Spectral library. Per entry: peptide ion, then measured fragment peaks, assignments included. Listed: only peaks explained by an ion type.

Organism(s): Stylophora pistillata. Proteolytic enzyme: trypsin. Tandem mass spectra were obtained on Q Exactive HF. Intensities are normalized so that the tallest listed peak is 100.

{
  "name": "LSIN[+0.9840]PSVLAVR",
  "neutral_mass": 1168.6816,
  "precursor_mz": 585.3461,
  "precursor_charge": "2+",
  "MZ": [159.113, 173.128, 175.119, 183.113, 185.092, 187.108, 201.123, 229.118, 274.187, 296.197, 300.191, 316.150, 345.224, 371.234, 429.234, 458.308, 468.279, 557.376, 644.410, 741.461, 856.487, 969.574, 1056.605],
  "rel": [11, 17, 8, 3, 2, 7, 18, 3, 2, 7, 5, 12, 2, 13, 8, 6, 2, 2, 6, 100, 32, 7, 11],
  "annotation": ["int(SV-CO)", "a(2)", "y(1)", "b(2)-H2O", "int(PS)", "int(SV)", "b(2)", "int(IN[+0.9840])", "y(2)", "b(3)-H2O", "int(SVL)", "int(SIN[+0.9840])", "y(3)", "y(7)++", "b(4)", "y(4)", "int(PSVLA)", "y(5)", "y(6)", "y(7)", "y(8)", "y(9)", "y(10)"]
}
Conf.: 0.99

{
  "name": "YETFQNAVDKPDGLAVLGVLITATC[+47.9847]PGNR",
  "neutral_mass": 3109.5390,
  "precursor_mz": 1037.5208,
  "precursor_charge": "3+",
  "MZ": [120.081, 136.076, 175.119, 244.129, 265.118, 270.180, 289.161, 293.112, 346.183, 394.160, 425.224, 426.208, 443.235, 454.228, 553.296, 594.228, 669.285, 695.276, 766.308, 816.885, 825.391, 837.339, 850.336, 854.362, 867.360, 874.927, 875.427, 953.429, 959.979, 980.444, 1068.463, 1093.531],
  "rel": [2, 2, 13, 1, 2, 3, 8, 3, 4, 2, 1, 7, 100, 2, 1, 7, 2, 2, 4, 2, 3, 2, 1, 2, 5, 2, 2, 2, 3, 3, 1, 2],
  "annotation": ["immonium F", "immonium Y", "y(1)", "int(DK)", "a(2)", "int(VLG)", "y(2)", "b(2)", "y(3)", "b(3)", "y(4)-H2O", "y(4)-NH3", "y(4)", "int(PDGLA)", "int(PDGLAV)", "y(5)", "b(5)", "y(6)", "y(7)", "b(15)-NH3++", "b(15)++", "b(7)-NH3", "y(8)-NH3", "b(7)", "y(8)", "b(16)++", "b(16)++ isotope", "b(8)", "b(18)++", "y(9)", "b(9)", "y(10)"]
}
Conf.: 0.90

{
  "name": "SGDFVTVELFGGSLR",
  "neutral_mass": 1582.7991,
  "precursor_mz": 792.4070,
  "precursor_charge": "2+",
  "MZ": [120.081, 145.060, 173.128, 175.119, 201.124, 219.148, 235.107, 247.143, 260.087, 263.101, 379.161, 407.156, 478.228, 488.214, 489.277, 506.224, 589.264, 636.346, 688.325, 749.428, 878.470, 977.538, 1078.588, 1177.657],
  "rel": [28, 5, 7, 11, 6, 5, 7, 4, 38, 8, 21, 17, 9, 5, 24, 10, 8, 21, 4, 16, 51, 37, 100, 27],
  "annotation": ["immonium F", "b(2)", "int(VT-CO)", "y(1)", "int(VT)", "int(FV-CO)", "int(DF-CO)", "int(FV)", "b(3)", "int(DF)", "a(4)", "b(4)", "a(5)", "b(5)-H2O", "y(5)", "b(5)", "b(6)-H2O", "y(6)", "b(7)-H2O", "y(7)", "y(8)", "y(9)", "y(10)", "y(11)"]
}
Conf.: 0.99